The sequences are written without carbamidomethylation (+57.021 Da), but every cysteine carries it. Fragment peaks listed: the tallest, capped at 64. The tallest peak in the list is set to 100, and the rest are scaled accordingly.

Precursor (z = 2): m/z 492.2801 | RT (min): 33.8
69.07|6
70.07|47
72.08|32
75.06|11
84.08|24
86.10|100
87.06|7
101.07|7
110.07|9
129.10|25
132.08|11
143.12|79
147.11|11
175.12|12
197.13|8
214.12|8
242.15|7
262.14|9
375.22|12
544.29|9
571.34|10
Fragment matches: 147.11 = y1 | 262.14 = y2 | 375.22 = y3 | 571.34 = y5 | 129.10 = y1-H2O | 143.12 = a2 | 197.13 = int PV | 70.07 = imm(P) | 72.08 = imm(V) | 84.08 = imm(K-NH3) | 86.10 = imm(L/I) | 87.06 = imm(N) | 101.07 = imm(Q)
First choice: GINQPVLDK (prob. 0.99)
PTMs: none
Formula: C43H74N12O14
Theoretical neutral mass: 982.5447 Da
Precursor mass error: +0.9 ppm
Intensity explained: 84%
Cleavages seen: 4 of 8
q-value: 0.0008
Precursor neutral mass: 982.546 Da

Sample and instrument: Taxon: Microbacterium sp. LEw-1055. Enzymatic digestion was performed using trypsin. Mass spectrometer used: Q Exactive HF.